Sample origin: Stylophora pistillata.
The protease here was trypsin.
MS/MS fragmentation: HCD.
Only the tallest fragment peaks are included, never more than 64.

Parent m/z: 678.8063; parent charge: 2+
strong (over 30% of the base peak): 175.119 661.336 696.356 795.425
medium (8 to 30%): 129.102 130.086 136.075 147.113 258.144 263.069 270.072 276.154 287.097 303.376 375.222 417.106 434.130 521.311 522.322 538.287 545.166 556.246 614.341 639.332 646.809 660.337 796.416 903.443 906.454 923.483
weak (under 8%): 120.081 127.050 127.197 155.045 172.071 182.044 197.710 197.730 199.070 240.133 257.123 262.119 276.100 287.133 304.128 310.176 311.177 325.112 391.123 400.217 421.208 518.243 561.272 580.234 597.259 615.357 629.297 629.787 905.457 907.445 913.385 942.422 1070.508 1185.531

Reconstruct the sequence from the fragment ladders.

From precursor m/z 678.8063 and charge 2+, the neutral mass comes to 1355.598 Da.

Series: y; read from: C-terminus; start: water plus a proton (19.018):
y1 147.113: +128.095 = K
y2 276.154: +129.041 = E
y3 375.222: +99.068 = V
y4 538.287: +163.065 = Y
y5 639.332: +101.045 = T
y6 696.356: +57.024 = G
y7 795.425: +99.069 = V
y8 923.483: +128.058 = Q
y9 1070.508: +147.025 = M(+15.99)
y10 1185.531: +115.023 = D
The gap from the last y ion to the whole peptide (MH+) is 171.07, which corresponds to perhaps G + N (order unknown)

Reading from the N-terminal end, the b series starts at a proton (1.007):
b2 172.071: +171.064 = perhaps G + N (order unknown)
b3 287.097: +115.026 = D
b4 434.130: +147.033 = M(+15.99)

Putting the steps together: <gap 171.064>DM[Oxidation]QVGTYVEK. This is not a full sequence.

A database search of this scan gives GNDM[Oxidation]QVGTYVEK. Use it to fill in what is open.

- GN: calculated 171.064, observed 171.064
Its calculated mass is 1355.603 Da, and the precursor gives 1355.598.

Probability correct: 99%
Labelled peaks:
y1-H2O: 129.102
y1-NH3: 130.086
Imm-Y: 136.075
y1: 147.113
b2-NH3: 155.045
b2: 172.071
y2-H2O: 258.144
internal DM[Oxidation]: 263.069
b3-NH3: 270.072
internal M[Oxidation]Q: 276.100
y2: 276.154
b3: 287.097
y3: 375.222
b4-NH3: 417.106
internal VGTY: 421.208
b4: 434.130
y4: 538.287
b5-NH3: 545.166
b6-CH4SO: 597.259
y5: 639.332
parent-CH4SO²⁺: 646.809
y6: 696.356
y7: 795.425
y8-H2O: 905.457
y8-NH3: 906.454
y8: 923.483
y9: 1070.508
y10: 1185.531